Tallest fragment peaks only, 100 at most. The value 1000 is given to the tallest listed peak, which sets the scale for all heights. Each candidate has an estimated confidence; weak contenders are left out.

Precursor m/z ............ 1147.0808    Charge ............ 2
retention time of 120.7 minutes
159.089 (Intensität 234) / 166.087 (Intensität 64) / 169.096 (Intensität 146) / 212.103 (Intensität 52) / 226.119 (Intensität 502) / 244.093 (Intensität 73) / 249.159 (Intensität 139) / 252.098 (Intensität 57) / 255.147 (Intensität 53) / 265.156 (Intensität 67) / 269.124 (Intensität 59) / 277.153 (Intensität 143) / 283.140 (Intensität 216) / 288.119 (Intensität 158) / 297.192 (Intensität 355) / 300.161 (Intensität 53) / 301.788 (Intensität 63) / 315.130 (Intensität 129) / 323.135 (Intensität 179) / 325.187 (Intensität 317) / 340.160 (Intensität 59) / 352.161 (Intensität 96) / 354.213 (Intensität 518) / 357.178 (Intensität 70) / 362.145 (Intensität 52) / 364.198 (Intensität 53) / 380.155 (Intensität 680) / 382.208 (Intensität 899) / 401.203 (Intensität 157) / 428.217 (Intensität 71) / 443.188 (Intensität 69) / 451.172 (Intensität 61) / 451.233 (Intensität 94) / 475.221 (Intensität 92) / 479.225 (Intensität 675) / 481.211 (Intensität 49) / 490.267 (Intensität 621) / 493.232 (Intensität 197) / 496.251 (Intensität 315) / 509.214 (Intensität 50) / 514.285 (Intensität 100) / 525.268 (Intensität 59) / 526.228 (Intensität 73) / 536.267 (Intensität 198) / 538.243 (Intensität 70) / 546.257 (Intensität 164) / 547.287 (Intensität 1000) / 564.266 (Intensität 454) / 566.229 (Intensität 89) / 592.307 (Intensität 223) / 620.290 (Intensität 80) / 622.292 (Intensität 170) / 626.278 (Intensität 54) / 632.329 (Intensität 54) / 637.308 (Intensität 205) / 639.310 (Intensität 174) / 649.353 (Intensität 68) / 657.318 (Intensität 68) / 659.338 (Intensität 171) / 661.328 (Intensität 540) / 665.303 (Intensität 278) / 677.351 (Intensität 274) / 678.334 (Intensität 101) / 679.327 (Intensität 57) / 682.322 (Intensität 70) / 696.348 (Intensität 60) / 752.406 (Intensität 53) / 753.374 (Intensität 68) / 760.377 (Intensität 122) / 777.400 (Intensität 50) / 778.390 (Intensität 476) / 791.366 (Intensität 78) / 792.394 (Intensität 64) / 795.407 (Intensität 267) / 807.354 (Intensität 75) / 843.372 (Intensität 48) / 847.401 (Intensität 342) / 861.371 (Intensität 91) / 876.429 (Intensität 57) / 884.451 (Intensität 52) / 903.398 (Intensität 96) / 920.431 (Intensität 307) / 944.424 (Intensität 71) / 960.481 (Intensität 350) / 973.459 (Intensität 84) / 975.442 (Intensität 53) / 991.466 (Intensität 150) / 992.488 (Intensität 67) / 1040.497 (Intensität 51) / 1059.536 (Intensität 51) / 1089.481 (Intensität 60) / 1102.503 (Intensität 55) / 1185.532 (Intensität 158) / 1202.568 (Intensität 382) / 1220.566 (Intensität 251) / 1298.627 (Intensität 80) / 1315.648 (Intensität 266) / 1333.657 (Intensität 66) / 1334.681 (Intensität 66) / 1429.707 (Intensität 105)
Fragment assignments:
- y1, 166.087
- y2, 265.156
- y5, 490.267
- y6, 547.287
- y7, 661.328
- y8, 847.401
- y9, 960.481
- b2, 277.153
- b4, 493.232
- b5, 564.266
- b6, 677.351
- b8, 920.431
- b9, 991.466
- b11, 1220.566
- b12, 1333.657
- b4-H2O, 475.221
- b5-H2O, 546.257
- b6-H2O, 659.338
- b8-NH3, 903.398
- b9-H2O, 973.459
- b10-NH3, 1102.503
- b11-H2O, 1202.568
- b12-H2O, 1315.648
- b13-NH3, 1429.707
- a2, 249.159
- a5, 536.267
- a6, 649.353
- internal GPA, 226.119
- internal NGP, 269.124
- internal GPAG, 283.140
- internal TDA, 288.119
- internal NEA, 315.130
- internal PAGV, 325.187
- internal NGPA, 340.160
- internal INE, 357.178
- internal TDAI, 401.203
- internal NEAQ, 443.188
- immonium W, 159.089
Possible identities:
  LYTDAINEAQTILWNGPAGVF (high)
Calculated monoisotopic mass: 2292.1426 Da
Precursor error: +1.9 ppm
Intensity explained: 50%
Bonds covered: 14 of 20
Source protein: Phosphoglycerate kinase (SMACR_03048, A0A8S8ZW14)
Residues: 323-343
Taxon: Sordaria macrospora
Termini: one end was not made by the enzyme
Residues the ladder does not order: L1-Y2, T3-D4, N7-E8, Q10-T11, P17-G19

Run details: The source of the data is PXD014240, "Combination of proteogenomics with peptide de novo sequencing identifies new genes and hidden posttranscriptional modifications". The sample was sourced from Sordaria macrospora. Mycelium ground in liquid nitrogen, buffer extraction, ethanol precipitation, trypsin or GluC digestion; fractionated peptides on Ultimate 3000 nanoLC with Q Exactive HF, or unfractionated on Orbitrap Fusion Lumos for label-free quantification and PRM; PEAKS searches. Recorded for this sample: strain: R19027 (wild type); genotype: wild type; genome: PRJNA391581; material: mycelium; time: 7 days; medium: BMM liquid medium; method: trypsin digestion, pH 8. Proteins were subjected to digestion with trypsin.